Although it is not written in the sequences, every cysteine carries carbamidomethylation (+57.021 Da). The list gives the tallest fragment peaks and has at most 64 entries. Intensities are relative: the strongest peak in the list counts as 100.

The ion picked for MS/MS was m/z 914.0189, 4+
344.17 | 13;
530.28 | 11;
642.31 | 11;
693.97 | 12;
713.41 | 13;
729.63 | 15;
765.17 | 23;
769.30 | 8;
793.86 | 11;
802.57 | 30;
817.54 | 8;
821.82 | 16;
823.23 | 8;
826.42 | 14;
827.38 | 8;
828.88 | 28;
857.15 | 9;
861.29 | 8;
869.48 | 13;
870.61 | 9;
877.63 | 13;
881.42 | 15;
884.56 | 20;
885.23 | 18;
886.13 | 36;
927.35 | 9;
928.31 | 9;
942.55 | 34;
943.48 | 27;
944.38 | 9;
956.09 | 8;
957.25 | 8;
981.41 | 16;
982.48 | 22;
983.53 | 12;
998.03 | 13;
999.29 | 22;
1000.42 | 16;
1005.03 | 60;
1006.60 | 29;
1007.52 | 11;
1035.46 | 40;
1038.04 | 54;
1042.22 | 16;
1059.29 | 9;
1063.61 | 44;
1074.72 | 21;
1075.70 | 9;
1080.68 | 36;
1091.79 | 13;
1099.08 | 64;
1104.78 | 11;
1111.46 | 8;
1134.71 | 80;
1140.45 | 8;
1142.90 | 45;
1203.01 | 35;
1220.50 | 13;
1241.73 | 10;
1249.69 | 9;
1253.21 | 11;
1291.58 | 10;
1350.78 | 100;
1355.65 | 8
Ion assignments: 530.28 [y5], 1006.60 [y18^2], 1063.61 [y19^2 +L], 1099.08 [y20^2 +A], 1203.01 [y22^2 +HA], 1005.03 [y28^3], 1038.04 [y29^3 +V], 1080.68 [y30^3 +Q], 344.17 [b3 +DLD], 642.31 [b6 +AQV], 713.41 [b7 +A], 826.42 [b8 +L], 1249.69 [b12], 693.97 [b13^2 +H], 729.63 [b14^2 +A], 821.82 [b16^2 +AL], 886.13 [b17^2 +E], 1220.50 [b23^2], 1355.65 [b26^2 +LTG], 1042.22 [b29^3 +RKE], 769.30 [y7-H2O], 982.48 [y9-H2O], 999.29 [b19^2 or b28^3], 827.38 [b8 isotope], 983.53 [y9-H2O isotope]
Leading candidate: DLDAQVALKPVVHAALEILALEELTGRKEPTVIT (secure, 99%)
Modified residues: none; Theoretical neutral mass: 3652.0451 Da; Share of listed intensity explained: 44%; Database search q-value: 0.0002; Protein match: Phosphoglucomutase (SPBC32F12.10, O74374)

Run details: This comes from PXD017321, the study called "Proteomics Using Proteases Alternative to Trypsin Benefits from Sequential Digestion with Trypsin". Organism(s): Schizosaccharomyces pombe OY26. Recorded for this sample: strain: oy26; material: whole cell lysate; extract: in-gel digest with AspN. Protein digestion was performed with Asp-N. Mass spectrometer LTQ Orbitrap Elite, fragmentation CID. Fragment m/z values are accurate only to about 0.5.